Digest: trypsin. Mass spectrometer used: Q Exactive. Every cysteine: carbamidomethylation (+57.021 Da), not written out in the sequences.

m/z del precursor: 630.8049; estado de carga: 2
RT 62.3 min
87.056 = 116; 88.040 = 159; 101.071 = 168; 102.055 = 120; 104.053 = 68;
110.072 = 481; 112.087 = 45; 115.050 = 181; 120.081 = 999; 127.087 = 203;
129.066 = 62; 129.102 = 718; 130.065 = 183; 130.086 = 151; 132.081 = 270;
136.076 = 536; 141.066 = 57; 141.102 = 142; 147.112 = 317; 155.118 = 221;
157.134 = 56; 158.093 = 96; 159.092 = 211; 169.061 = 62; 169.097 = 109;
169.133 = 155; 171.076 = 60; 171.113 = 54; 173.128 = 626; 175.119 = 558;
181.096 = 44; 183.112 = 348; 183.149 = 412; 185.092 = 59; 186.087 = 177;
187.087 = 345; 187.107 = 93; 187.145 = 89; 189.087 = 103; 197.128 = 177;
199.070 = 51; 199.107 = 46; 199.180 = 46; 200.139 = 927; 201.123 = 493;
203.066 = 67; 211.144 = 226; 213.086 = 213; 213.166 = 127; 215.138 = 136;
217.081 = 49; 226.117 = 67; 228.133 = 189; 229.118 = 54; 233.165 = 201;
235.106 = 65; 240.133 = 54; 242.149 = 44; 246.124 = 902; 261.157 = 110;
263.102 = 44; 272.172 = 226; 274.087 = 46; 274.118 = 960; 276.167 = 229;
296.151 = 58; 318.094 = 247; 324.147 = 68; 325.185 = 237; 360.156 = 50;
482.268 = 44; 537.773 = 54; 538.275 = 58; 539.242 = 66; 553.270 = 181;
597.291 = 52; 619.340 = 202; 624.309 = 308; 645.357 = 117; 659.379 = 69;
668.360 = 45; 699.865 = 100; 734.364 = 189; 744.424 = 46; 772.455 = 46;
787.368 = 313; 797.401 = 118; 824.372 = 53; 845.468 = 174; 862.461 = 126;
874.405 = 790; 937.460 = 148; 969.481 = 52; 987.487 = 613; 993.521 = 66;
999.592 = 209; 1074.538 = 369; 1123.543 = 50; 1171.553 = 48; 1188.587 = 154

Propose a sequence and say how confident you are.
SWLSYAYQSR
Confidence: 0.99

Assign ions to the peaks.
101.071 -> Q immonium; 112.087 -> R-17 immonium; 136.076 -> Y immonium; 158.093 -> y1-17; 159.092 -> W immonium; 175.119 -> y1; 246.124 -> a2; 274.118 -> b2; 553.270 -> y4; 624.309 -> y5; 787.368 -> y6; 874.405 -> y7; 969.481 -> y8-18; 987.487 -> y8

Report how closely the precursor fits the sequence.
Referenced to the computed m/z of 630.8040, the error is +1.4 ppm.

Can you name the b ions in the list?
b2.

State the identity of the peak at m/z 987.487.
The identity of the m/z 987.487 peak is y8: the last 8 residues (LSYAYQSR), charge 1+.